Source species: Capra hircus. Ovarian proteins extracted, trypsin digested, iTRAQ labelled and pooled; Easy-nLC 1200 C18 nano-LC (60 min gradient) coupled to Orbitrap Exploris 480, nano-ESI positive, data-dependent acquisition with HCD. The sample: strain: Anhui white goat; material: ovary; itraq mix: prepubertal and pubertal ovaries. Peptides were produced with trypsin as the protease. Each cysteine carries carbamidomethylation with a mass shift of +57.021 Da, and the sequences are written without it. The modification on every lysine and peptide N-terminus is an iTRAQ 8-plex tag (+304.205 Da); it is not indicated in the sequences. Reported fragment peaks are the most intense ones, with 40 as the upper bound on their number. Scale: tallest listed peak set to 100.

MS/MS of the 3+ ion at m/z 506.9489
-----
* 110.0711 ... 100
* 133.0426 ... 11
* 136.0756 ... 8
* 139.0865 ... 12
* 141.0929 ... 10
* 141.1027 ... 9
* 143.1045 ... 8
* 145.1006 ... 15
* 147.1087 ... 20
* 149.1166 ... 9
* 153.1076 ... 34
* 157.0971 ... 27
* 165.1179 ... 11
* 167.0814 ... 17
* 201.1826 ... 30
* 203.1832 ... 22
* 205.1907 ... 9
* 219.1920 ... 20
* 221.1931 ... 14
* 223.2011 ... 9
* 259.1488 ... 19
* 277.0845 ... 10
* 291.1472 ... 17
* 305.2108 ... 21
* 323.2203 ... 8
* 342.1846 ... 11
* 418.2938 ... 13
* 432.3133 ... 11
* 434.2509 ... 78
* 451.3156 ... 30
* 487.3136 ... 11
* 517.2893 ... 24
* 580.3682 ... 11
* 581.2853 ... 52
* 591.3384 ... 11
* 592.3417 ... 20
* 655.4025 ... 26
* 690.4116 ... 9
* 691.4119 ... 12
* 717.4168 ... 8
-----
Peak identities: 434.2509: b1, 581.2853: b2, 451.3156: y1, 655.4025: y3, 517.2893: b2-CH4SO, 305.2108: cleaved tag
Best match: EM[+15.9949]PSVFGK (good)
PTMs: oxidation on M2
Chemical formula: C54[13C]14H111N15[15N]2O19S
Error: -8.2 ppm
Matched intensity: 29%
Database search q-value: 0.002
Measured neutral mass: 1517.825 Da
Order not shown by the fragments: P3-V5, F6-G7